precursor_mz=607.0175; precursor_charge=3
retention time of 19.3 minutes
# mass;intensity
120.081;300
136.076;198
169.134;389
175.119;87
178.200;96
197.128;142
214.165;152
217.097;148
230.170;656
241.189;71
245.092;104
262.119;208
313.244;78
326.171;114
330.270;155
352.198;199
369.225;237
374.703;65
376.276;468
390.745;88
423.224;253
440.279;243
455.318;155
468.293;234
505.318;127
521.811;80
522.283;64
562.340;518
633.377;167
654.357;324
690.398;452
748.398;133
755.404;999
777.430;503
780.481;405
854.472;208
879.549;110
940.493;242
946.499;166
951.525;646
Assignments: 230.170 whole tag | 562.340 y3 | 777.430 y6 | 376.276 y1 | 690.398 y5 | 780.481 b5 | 423.224 int(PPID) | 440.279 b6++ | 940.493 y7 | 136.076 immonium Y | 633.377 y4 | 455.318 b2 | 330.270 a1 | 505.318 y2 | 326.171 int(PID) | 879.549 b6 | 390.745 b5++ | 521.811 b7++
Candidate sequences:
1) K(tmt)PPIDVYSGAGEK(tmt) (80%)
2) (tmt)-KPPIDVYSGAGEK(tmt) (20%)
From protein: Bile salt export pump (Abcb11, Q9QY30)

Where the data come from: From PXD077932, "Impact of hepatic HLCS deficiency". Sample: Mus musculus. Sample details: run type: fraction series; material: liver; genotype: Hlcs floxed; time: 24 h fasted; tmt mix: eGFP-injected control and iCre-injected Hlcs liver knockout; fraction: 1. Digestion: trypsin. Data were collected with HCD fragmentation on Orbitrap Fusion Lumos.